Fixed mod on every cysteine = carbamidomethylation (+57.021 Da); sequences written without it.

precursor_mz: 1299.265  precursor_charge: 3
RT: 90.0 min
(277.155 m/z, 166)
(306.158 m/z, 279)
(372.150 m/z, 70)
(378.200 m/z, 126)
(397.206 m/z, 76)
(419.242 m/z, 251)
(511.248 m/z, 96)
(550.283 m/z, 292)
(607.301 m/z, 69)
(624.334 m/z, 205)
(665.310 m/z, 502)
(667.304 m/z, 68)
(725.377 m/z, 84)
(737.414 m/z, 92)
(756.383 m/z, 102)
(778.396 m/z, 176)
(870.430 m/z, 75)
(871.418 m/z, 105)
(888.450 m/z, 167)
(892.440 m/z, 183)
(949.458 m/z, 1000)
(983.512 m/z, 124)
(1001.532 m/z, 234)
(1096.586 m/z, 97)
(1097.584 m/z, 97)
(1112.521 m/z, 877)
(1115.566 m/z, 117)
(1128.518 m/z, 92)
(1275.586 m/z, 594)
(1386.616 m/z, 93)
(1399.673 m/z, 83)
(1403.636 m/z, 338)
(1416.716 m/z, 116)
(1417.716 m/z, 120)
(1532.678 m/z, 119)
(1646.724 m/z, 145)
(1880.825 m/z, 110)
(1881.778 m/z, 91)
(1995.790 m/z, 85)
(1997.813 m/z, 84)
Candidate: IYTPEGLNILGNMIEGNADSM(ox)NEQYYGNIDMLMR
How sure: 95%
Alternatives: none found
Modifications: oxidation on M21 | Theoretical neutral mass: 3894.7573 Da | Intensity explained: 90% | Bonds covered: 18 of 33 | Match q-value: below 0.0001 | Protein match: Uncharacterized protein (100118565, A0A7M6UW47) | Species: Nasonia vitripennis | Precursor neutral mass: 3894.773 Da | Stretches of unproven order: I1-Y2, P4-N8, L10-M13, I14-A18, D19-M21, M33-R34
Marked peaks: 277.155 b2 | 306.158 y2 | 372.150 int(NEQ) | 378.200 b3 | 397.206 int(PEGL) | 419.242 y3 | 511.248 int(PEGLN) | 550.283 y4 | 624.334 int(PEGLNI) | 665.310 y5 | 756.383 b7-H2O | 778.396 y6 | 870.430 b8-H2O | 871.418 b8-NH3 | 888.450 b8 | 892.440 y7 | 949.458 y8 | 983.512 b9-H2O | 1001.532 b9 | 1096.586 b10-H2O | 1097.584 b10-NH3 | 1112.521 y9 | 1275.586 y10 | 1386.616 y11-NH3 | 1399.673 b13-NH3 | 1403.636 y11 | 1416.716 b13 | 1417.716 b13 M+1 | 1532.678 y12 | 1646.724 y13 | 1995.790 y16

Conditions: The sample was obtained from Nasonia vitripennis. Digestion of the proteins employed trypsin. Acquisition instrument: Q Exactive HF.